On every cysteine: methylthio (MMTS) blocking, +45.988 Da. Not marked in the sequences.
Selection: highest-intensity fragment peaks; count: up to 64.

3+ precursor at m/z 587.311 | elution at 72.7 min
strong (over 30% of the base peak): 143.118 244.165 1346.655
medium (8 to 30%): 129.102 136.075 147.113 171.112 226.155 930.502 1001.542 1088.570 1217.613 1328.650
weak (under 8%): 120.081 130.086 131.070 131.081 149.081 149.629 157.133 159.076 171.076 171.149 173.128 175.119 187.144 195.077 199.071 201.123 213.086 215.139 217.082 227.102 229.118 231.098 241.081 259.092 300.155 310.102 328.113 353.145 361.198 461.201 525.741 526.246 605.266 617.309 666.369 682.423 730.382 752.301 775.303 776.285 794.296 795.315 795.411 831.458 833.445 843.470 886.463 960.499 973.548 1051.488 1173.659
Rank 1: AVEESASLIRPFTDPK (prob. 0.90)
Elemental formula: C78H126N20O26 | From protein: glutaminase (AXG93_1617s1070, A0A176W7M0) | Species: Marchantia polymorpha | Residues the ladder does not order: A1-V2, S5-A6, S7-L8, I9-D14
Fragment matches: 244.17 -> y2 | 143.12 -> a2 | 171.11 -> b2 | 147.11 -> y1 | 129.10 -> y1-H2O | 226.16 -> y2-H2O | 795.41 -> y14++ | 241.08 -> int EE-H2O | 231.10 -> int EE-CO | 120.08 -> Imm-F | 130.09 -> y1-NH3 | 201.12 -> int SL | 229.12 -> int VE | 300.16 -> b3 | 259.09 -> int EE | 159.08 -> int SA | 666.37 -> y12++ | 973.55 -> y8 | 1173.66 -> y10 | 461.20 -> int PFTD | 131.08 -> int SA-CO | 173.13 -> int SL-CO | 199.07 -> int ES-H2O | 213.09 -> int DP | 217.08 -> int ES

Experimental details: The sample under study is from Marchantia polymorpha. The digest was prepared with trypsin. These are HCD spectra acquired on Orbitrap Exploris 480.